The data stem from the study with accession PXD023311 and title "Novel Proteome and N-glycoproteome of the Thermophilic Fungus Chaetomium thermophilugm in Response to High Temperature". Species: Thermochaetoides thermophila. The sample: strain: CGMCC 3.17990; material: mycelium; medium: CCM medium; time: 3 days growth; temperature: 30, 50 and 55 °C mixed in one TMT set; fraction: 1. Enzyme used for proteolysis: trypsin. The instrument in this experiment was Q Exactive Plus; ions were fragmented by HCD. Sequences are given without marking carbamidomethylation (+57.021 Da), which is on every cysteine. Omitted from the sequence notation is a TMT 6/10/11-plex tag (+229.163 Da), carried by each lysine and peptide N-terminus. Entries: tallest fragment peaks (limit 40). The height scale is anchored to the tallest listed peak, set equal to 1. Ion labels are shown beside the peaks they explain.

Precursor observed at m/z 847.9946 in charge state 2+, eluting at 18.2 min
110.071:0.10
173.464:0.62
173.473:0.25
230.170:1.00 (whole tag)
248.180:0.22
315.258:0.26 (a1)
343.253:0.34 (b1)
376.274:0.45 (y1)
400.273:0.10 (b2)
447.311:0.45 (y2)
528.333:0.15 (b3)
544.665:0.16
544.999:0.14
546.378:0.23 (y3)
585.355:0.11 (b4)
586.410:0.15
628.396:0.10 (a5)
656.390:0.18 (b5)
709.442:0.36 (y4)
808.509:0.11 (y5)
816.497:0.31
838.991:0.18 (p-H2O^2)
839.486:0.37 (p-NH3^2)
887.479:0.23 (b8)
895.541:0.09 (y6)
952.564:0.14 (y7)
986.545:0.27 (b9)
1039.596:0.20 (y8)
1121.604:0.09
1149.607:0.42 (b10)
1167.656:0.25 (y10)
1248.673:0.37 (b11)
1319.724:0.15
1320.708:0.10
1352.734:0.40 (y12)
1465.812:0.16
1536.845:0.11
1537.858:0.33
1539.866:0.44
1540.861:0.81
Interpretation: IGQGASGSVYVAK
Confidence in the match: 99%
Elemental formula: C70[13C]8H129N17[15N]2O22
Calculated monoisotopic mass: 1693.9769 Da
Backbone bonds with an ion: 12 of 12
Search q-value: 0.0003
Precursor neutral mass: 1693.975 Da